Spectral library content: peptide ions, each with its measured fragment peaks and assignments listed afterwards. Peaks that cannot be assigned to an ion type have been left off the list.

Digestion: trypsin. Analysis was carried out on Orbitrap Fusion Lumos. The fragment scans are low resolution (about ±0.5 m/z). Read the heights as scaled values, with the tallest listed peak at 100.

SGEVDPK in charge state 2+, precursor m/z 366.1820
117.08 15 a(2)
129.09 18 y(1)-H2O
145.06 17 b(2)
147.07 19 y(1)
226.10 12 y(2)-H2O
244.13 100 y(2)
246.07 4 a(3)
274.08 11 b(3)
359.28 2 y(3)
569.19 3 y(5)-H2O
644.28 9 y(6)
Reliability: 99%

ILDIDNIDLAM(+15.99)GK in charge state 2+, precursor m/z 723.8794
129.13 8 y(1)-H2O
186.09 5 y(2)-H2O
199.11 100 a(2)
204.12 12 y(2)
227.17 30 b(2)
342.17 68 b(3)
351.13 32 y(3)
422.21 28 y(4)
423.17 11 y(4) isotope
535.23 17 y(5)
650.20 30 y(6)
684.20 8 b(6)
745.26 4 y(7)-H2O
746.36 4 y(7)-NH3
877.35 6 y(8)
Reliability: 99%

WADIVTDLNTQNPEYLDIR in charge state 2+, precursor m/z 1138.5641
158.07 5 y(1)-NH3
175.10 10 y(1)
230.19 18 a(2)
258.01 28 b(2)
271.07 4 y(2)-NH3
288.19 100 y(2)
356.07 29 b(3)-NH3
373.08 51 b(3)
403.26 13 y(3)
458.34 45 a(4)
516.17 19 y(4)
585.32 8 b(5)
679.18 13 y(5)
686.19 10 b(6)
905.34 40 y(7)
906.28 4 y(7) isotope
943.56 5 y(16)-H2O++
1590.69 6 y(13)
1691.79 10 y(14)
Reliability: 99%

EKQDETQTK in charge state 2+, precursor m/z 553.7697
102.08 5 a(1)
129.12 100 y(1)-H2O
147.13 13 y(1)
230.18 13 a(2) or y(2)-H2O
240.15 66 b(2)-H2O
248.24 30 y(2)
258.13 9 b(2)
359.25 7 y(3)-NH3
368.14 11 b(3)-H2O
376.21 8 y(3)
386.16 11 b(3)
477.33 30 y(4)
483.29 7 b(4)-H2O
489.23 16 y(8)++
544.80 50 p-H2O++
588.29 6 y(5)-H2O
606.39 21 y(5)
612.23 6 b(5)-H2O
713.32 5 b(6)-H2O
721.23 53 y(6)
722.10 3 y(6) isotope
831.35 22 y(7)-H2O or a(7)
832.33 32 y(7)-NH3
849.32 63 y(7)
859.35 5 b(7)
Reliability: 99%

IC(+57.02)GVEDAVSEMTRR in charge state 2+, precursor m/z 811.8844
157.14 7 y(1)-H2O
175.17 31 y(1)
246.16 9 a(2)
274.05 24 b(2)
331.14 24 b(3) or y(2)
402.21 15 a(4)
414.21 3 y(3)-H2O
430.08 8 b(4)
432.29 3 y(3)
475.25 100 y(8)++
532.89 31 y(9)++
563.35 7 y(4)
646.82 5 y(11)++
674.21 7 b(6)
675.25 25 y(5)-NH3 or y(12)++
755.36 42 y(13)++
762.35 29 y(6)-NH3
779.34 9 y(6)
802.85 23 p-H2O++
878.42 3 y(7)
932.50 10 y(8)-NH3
949.45 13 y(8)
Reliability: 99%